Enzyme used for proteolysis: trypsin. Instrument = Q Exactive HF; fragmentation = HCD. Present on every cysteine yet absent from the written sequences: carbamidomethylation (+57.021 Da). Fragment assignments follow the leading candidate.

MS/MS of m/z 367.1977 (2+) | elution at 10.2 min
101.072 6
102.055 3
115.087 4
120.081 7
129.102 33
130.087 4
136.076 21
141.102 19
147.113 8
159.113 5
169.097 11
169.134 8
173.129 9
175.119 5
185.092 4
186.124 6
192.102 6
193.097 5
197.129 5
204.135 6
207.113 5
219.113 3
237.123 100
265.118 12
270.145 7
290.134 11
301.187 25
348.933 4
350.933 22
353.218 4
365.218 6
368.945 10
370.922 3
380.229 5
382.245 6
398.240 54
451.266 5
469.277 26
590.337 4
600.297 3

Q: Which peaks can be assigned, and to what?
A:
- 237.123: a2
- 398.240: y4
- 129.102: y1-H2O
- 469.277: y5
- 301.187: y3
- 136.076: imm Y
- 141.102: internal AP-CO
- 265.118: b2
- 169.097: internal AP
- 147.113: y1
- 186.124: y2-H2O
- 204.135: y2
- 380.229: y4-H2O
- 130.087: y1-NH3

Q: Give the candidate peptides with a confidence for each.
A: TYAPPGK
Estimated confidence: confident, 99%
Competing matches: none